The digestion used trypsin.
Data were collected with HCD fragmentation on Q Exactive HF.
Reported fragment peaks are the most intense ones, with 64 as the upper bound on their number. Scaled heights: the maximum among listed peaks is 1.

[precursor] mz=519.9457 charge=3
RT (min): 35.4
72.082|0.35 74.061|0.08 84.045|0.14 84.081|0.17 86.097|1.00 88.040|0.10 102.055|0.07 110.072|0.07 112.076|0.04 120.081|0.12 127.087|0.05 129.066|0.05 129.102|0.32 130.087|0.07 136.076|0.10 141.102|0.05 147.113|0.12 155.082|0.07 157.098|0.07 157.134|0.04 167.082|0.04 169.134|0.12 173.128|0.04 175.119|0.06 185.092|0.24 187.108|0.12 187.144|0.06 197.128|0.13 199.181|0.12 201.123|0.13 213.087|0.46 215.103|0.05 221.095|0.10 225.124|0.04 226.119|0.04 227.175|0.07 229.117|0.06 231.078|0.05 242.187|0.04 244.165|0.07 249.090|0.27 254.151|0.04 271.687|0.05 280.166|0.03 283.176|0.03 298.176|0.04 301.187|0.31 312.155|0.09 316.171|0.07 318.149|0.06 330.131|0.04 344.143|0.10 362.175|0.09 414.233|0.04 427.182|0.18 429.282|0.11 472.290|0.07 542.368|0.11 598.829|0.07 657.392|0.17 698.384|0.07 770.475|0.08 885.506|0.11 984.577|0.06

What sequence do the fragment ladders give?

A precursor at m/z 519.9457 with charge 3+ means a neutral mass of 1556.815 Da.

y ladder as read from the C-terminus, with water plus a proton (19.018) as the base:
y1 147.113: +128.095 = K
y2 244.165: +97.052 = P
y3 301.187: +57.022 = G
y4 429.282: +128.095 = K
y5 542.368: +113.086 = L/I
y6 657.392: +115.024 = D
y7 770.475: +113.083 = L/I
y8 885.506: +115.031 = D
y9 984.577: +99.071 = V
What is left from the last y ion to MH+: 573.25 = a gap, left open

b series (read from the N-terminus; start 1.007, a proton):
b2 249.090: +248.083 = a gap that could be M(+15.99) + T
b3 362.175: +113.085 = L/I

Between the cleavages of b 362.175 and y 984.577, by the precursor mass: 212.08 = a gap that could be D + P

Combined: [248.083]L[212.08]VDLDLKGPK. These steps give only the mass of each gap. L stands for leucine or isoleucine, which have the same mass.

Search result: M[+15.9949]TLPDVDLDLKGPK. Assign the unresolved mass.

248.083 Da is M[+15.9949]T, whose residues add up to 248.083.
212.08 Da is PD, whose residues add up to 212.080.
Whole peptide: calculated 1556.812 Da, measured 1556.815.

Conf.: very high, 99%
What each peak is: 72.082 imm(V); 74.061 y1 2+; 84.081 imm(K-NH3); 86.097 imm(L/I); 88.040 imm(D); 127.087 internal GP-CO; 129.102 y1-H2O; 130.087 y1-NH3; 147.113 y1; 155.082 internal GP; 185.092 b2-CH4SO; 187.108 internal DV-CO; 201.123 internal DL-CO; 213.087 internal PD; 215.103 internal DV; 221.095 a2; 229.117 internal DL; 231.078 b2-H2O; 242.187 internal LK; 244.165 y2; 249.090 b2; 271.687 y5 2+; 283.176 y3-H2O; 298.176 b3-CH4SO; 301.187 y3; 312.155 internal PDV; 330.131 internal DVD; 344.143 internal DLD; 362.175 b3; 414.233 internal DLKG; 427.182 internal PDVD; 429.282 y4; 542.368 y5; 598.829 y11 2+; 657.392 y6; 770.475 y7; 885.506 y8; 984.577 y9